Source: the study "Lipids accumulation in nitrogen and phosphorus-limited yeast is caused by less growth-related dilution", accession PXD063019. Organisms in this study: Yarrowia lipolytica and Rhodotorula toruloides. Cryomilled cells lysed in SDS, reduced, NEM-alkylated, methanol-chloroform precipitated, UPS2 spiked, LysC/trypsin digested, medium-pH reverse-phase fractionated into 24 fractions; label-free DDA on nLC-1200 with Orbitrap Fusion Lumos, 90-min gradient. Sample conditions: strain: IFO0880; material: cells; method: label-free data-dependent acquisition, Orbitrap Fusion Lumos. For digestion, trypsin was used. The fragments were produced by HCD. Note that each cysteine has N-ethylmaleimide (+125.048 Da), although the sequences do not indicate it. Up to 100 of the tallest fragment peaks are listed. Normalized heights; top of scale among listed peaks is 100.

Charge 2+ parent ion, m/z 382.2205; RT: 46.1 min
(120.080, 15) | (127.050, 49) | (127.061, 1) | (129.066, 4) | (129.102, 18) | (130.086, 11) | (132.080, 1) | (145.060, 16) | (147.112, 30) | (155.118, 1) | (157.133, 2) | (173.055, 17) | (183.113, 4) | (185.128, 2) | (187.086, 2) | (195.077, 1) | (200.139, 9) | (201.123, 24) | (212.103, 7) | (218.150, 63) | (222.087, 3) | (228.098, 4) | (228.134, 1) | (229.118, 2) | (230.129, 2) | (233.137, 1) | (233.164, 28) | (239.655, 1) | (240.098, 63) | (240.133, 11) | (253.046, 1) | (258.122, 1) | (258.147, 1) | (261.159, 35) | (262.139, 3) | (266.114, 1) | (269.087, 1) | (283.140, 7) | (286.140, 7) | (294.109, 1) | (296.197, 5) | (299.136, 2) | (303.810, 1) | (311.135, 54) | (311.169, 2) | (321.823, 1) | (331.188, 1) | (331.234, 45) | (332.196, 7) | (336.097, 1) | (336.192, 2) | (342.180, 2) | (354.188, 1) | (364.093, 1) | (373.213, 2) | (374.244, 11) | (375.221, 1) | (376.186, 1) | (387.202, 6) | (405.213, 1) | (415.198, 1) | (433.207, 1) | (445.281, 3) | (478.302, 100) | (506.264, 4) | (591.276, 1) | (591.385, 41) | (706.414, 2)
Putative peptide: GDIFLAK
Certainty: fairly confident, 85%
Other contenders: GDLFLAK - doubtful, 10%
The I/L forms fit the peaks equally well.
Formula: C36H58N8O10
Calculated mass: 762.4276 Da
Precursor error: -1.5 ppm
Bond coverage: 6 of 6
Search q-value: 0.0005
Precursor neutral mass: 762.426 Da
Residues whose order the peaks leave open: none
Identified fragments, assuming the first:
147.11	y1
218.15	y2
331.23	y3
478.30	y4
239.66	y4++
591.39	y5
296.20	y5++
706.41	y6
173.06	b2
286.14	b3
433.21	b4
129.10	y1-H2O
130.09	y1-NH3
200.14	y2-H2O
201.12	y2-NH3
415.20	b4-H2O
145.06	a2
258.15	a3
405.21	a4
373.21	parent-H2O++
157.13	internal LA-CO
185.13	internal LA
229.12	internal DI
233.16	internal IF-CO
261.16	internal IF
332.20	internal FLA
374.24	internal IFL
376.19	internal DIF
445.28	internal IFLA
120.08	Imm-F